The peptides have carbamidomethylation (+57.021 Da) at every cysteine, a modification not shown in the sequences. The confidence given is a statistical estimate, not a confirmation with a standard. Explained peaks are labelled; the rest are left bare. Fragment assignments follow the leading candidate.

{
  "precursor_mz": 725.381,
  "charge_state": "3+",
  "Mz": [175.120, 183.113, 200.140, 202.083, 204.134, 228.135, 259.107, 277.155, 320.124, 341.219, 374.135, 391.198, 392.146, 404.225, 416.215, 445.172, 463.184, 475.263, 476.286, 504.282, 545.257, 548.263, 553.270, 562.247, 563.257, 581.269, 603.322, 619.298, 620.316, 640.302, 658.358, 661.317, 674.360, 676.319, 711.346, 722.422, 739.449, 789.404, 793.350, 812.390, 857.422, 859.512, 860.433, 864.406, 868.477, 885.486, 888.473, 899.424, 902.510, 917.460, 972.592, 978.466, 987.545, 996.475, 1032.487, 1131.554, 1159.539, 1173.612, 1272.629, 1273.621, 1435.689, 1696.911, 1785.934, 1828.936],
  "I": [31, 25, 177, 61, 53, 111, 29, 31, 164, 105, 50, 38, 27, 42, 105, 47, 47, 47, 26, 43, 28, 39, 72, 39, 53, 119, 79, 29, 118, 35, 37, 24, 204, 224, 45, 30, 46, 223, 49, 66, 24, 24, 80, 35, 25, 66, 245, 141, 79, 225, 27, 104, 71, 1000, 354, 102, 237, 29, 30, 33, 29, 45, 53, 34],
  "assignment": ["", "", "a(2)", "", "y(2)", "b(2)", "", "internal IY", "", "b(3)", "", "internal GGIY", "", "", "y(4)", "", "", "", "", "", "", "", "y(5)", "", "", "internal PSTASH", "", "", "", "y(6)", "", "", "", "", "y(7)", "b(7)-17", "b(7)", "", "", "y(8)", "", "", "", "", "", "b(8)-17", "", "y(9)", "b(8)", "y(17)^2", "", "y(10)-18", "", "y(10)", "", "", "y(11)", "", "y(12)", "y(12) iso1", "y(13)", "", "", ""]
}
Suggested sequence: NLLK(carb)GGIYLYPSTASHPDGK
Certainty: strong, 85%
Other candidates: something else (very weak, 15%)
Modified residues: carbamylation on K4 | Theoretical neutral mass: 2173.1168 Da | Bond coverage: 13 of 19 | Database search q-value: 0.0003 | Residues whose order the peaks leave open: N1-L2, K4-I7, P17-D18, G19-K20

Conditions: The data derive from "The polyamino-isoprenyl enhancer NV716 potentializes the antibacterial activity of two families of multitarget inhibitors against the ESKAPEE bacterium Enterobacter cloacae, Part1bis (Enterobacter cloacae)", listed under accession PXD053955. Sample species: Enterobacter cloacae. Recorded for this sample: strain: ATCC 23355; material: cell lysate; extract: streptavidin enrichment of click-labelled proteins. The digestion used trypsin. Spectra from Q Exactive Plus. Where isotope peaks gave a fragment's charge, it was converted to its singly charged m/z.